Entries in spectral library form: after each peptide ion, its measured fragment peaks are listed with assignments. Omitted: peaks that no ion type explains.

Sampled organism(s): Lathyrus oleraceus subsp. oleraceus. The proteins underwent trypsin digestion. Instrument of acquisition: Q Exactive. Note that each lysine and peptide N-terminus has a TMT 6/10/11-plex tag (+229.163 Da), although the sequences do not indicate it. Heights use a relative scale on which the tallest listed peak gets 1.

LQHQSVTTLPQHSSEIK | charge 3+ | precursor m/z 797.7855
110.072;0.752 "imm H"
187.108;0.025 "internal SV"
198.088;0.033 "internal QS-H2O"
198.124;0.035 "internal PQ-CO"
207.087;0.033 "internal HS-H2O"
216.095;0.075 "internal QS"
225.098;0.143 "internal HS"
226.118;0.167 "internal PQ"
230.170;0.566 "cleaved tag"
266.124;0.070 "internal QH"
304.690;0.057 "b3++"
315.260;0.094 "a1+"
343.254;0.198 "b1+"
363.176;0.050 "internal PQH"
376.276;0.554 "y1+"
441.175;0.062 "internal HSSE"
443.317;0.053 "a2+"
452.763;0.164 "b6-H2O++"
456.262;0.111 "y6-H2O++"
461.769;0.099 "b6++"
471.313;0.432 "b2+"
489.360;0.348 "y2+"
512.292;0.055 "b7++"
562.819;0.044 "b8++"
580.376;0.131 "a3+"
608.371;0.619 "b3+"
618.402;0.153 "y3+"
666.286;0.071 "internal PQHSSE"
705.433;0.544 "y4+"
708.436;0.066 "a4+"
736.427;0.902 "b4+"
774.457;0.060 "y5-H2O+"
792.466;0.878 "y5+"
805.451;0.695 "b5-H2O+"
823.462;1.000 "b5+"
894.539;0.163 "a6+"
922.529;0.215 "b6+"
929.521;0.411 "y6+"
1005.568;0.514 "b7-H2O+"
1106.615;0.511 "b8-H2O+"
1154.636;0.199 "y8+"
1219.690;0.060 "b9-H2O+"
Assignment confidence: very strong, 99%

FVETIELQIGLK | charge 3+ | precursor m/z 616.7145
120.081;0.061 "imm F"
143.118;0.023 "internal IG-CO"
171.113;0.016 "internal IG"
187.144;0.024 "internal TI-CO"
197.128;0.124 "internal TI-H2O"
214.155;0.038 "internal LQ-CO"
215.139;0.074 "internal TI"
225.123;0.084 "internal IE-H2O"
230.170;0.448 "cleaved tag"
242.150;0.102 "internal LQ"
243.134;0.049 "internal IE"
349.243;0.104 "a1+"
359.250;0.018 "y1-NH3+"
376.275;0.604 "y1+"
377.239;0.270 "b1+"
448.312;0.064 "a2+"
476.307;0.227 "b2+"
489.360;0.234 "y2+"
546.381;0.989 "y3+"
577.355;0.064 "a3+"
605.349;0.521 "b3+"
659.465;0.315 "y4+"
678.404;0.090 "y10-NH3++"
688.387;0.431 "b4-H2O+"
706.397;1.000 "b4+"
770.496;0.103 "y5-NH3+"
787.524;0.030 "y5+"
791.486;0.128 "a5+"
801.471;0.202 "b5-H2O+"
819.481;0.437 "b5+"
920.528;0.140 "a6+"
948.524;0.818 "b6+"
1061.605;0.083 "b7+"
Assignment confidence: very strong, 99%

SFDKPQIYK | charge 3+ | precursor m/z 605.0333
120.081;0.022 "imm F"
136.076;0.034 "imm Y"
230.170;1.000 "cleaved tag"
289.207;0.057 "a1+"
317.202;0.121 "b1+"
339.203;0.049 "internal PQI"
376.275;0.204 "y1+"
436.277;0.047 "a2+"
464.271;0.076 "b2+"
517.309;0.025 "b5++"
539.339;0.304 "y2+"
579.298;0.590 "b3+"
583.375;0.030 "internal KPQ"
637.880;0.047 "b7++"
652.423;0.119 "y3+"
696.462;0.023 "internal KPQI"
763.454;0.037 "y4-NH3+"
780.483;0.035 "y4+"
877.535;0.393 "y5+"
936.558;0.141 "b4+"
1133.671;0.174 "a6+"
1161.669;0.315 "b6+"
1234.793;0.295 "y6+"
1437.809;0.037 "b8+"
1813.078;0.440 "precursor+"
Assignment confidence: very strong, 99%

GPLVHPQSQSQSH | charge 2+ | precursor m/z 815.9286
110.072;0.434 "imm H"
156.077;0.491 "y1+"
198.124;0.059 "internal PQ-CO"
216.098;0.090 "internal QS"
225.098;0.169 "y2-H2O+"
226.119;0.193 "internal PQ"
230.170;0.289 "cleaved tag"
235.119;0.052 "internal HP"
243.109;0.282 "y2+"
287.192;0.199 "b1+"
295.139;0.081 "internal PQS-H2O"
303.130;0.054 "internal SQS"
313.151;0.110 "internal PQS"
384.244;0.084 "b2+"
458.200;0.153 "y4+"
469.335;0.443 "a3+"
479.787;0.109 "b7++"
497.329;0.777 "b3+"
514.299;0.066 "b8-H2O++"
523.303;0.078 "b8++"
568.401;0.542 "a4+"
596.397;1.000 "b4+"
705.459;0.125 "a5+"
733.455;0.643 "b5+"
Assignment confidence: very strong, 99%

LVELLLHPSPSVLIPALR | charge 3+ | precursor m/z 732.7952
110.072;0.709 "imm H"
141.102;0.021 "internal PA-CO"
157.097;0.092 "internal PS-CO"
167.081;0.059 "internal PS-H2O"
169.097;0.041 "internal PA"
175.119;0.172 "y1+"
185.092;0.117 "internal PS"
187.108;0.015 "internal SV"
223.155;0.021 "internal LH-CO"
229.118;0.018 "internal VE"
230.170;0.235 "cleaved tag"
235.119;0.141 "internal HP"
251.150;0.019 "internal LH"
254.113;0.027 "internal SPS-H2O"
266.150;0.080 "internal PSV-H2O"
271.176;0.039 "y2-NH3+"
272.124;0.016 "internal SPS"
282.144;0.015 "internal PSP"
282.181;0.033 "internal IPA"
284.160;0.149 "internal PSV"
288.203;0.018 "y2+"
300.192;0.015 "internal SVL"
315.259;0.062 "a1+"
343.254;0.187 "b1+"
369.176;0.019 "internal PSPS"
371.191;0.015 "internal SPSV"
397.244;0.126 "internal PSVL"
414.328;0.023 "a2+"
439.267;0.150 "y4-NH3+"
442.323;0.171 "b2+"
456.293;0.248 "y4+"
483.311;0.016 "y9++"
510.330;0.034 "internal PSVLI"
524.343;0.028 "b7++"
543.372;0.045 "a3+"
552.350;0.023 "y5-NH3+"
569.378;0.133 "y5+"
571.365;0.688 "b3+"
581.330;0.041 "internal PSPSVL"
616.388;0.017 "b9++"
656.453;0.093 "a4+"
682.462;0.171 "y6+"
684.449;1.000 "b4+"
769.537;0.103 "a5+"
779.526;0.016 "b5-H2O+"
781.531;0.099 "y7+"
797.534;0.909 "b5+"
868.563;0.146 "y8+"
882.622;0.045 "a6+"
910.618;0.360 "b6+"
947.602;0.016 "y9-H2O+"
965.614;0.405 "y9+"
1034.631;0.020 "y10-H2O+"
1052.647;0.150 "y10+"
1131.687;0.035 "y11-H2O+"
1149.700;0.659 "y11+"
1286.763;0.027 "y12+"
1496.899;0.026 "b12-H2O+"
Assignment confidence: very strong, 99%